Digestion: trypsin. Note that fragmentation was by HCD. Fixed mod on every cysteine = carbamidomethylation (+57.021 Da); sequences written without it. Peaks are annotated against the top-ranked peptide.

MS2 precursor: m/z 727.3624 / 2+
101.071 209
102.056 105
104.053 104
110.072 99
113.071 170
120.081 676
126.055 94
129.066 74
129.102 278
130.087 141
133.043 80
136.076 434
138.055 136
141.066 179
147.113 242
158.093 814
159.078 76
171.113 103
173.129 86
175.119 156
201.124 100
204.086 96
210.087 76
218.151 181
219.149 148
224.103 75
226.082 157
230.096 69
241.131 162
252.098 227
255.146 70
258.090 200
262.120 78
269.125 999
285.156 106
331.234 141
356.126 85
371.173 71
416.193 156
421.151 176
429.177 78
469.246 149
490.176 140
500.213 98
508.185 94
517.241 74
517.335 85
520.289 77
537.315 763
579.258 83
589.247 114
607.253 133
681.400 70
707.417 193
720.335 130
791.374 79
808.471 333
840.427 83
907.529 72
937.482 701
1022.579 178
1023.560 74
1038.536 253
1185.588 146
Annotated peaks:
y1 +K: 147.11
y2 +A: 218.15
y3 +L: 331.23
y5 +SV: 517.34
y7 +CY: 840.43
y8 +P: 937.48
y8^2: 469.25
y9 +T: 1038.54
y10 +F: 1185.59
b1 +[Delta:H(2)C(2)]-N: 141.07
b2 +Q: 269.13
b3 +F: 416.19
b4 +T: 517.24
y1-H2O: 129.10
y1-NH3: 130.09
y2-NH3: 201.12
b2-NH3: 252.10
b4-NH3: 500.21
a1: 113.07
a2: 241.13
PC-CO internal: 230.10
PC internal: 258.09
PCY internal: 421.15
PCYS internal: 508.19
PCYSV internal: 607.25
PCYSVL internal: 720.34
immonium Q: 101.07
immonium F: 120.08
immonium C(cam): 133.04
immonium Y: 136.08
Likeliest peptide: [Delta:H(2)C(2)]-NQFTPCYSVLAK
Certainty: fairly confident
Alternatives: none close
Modifications: an acetaldehyde adduct on the N-terminus
Calculated monoisotopic mass: 1452.7071 Da
Backbone bonds with an ion: 9 of 11
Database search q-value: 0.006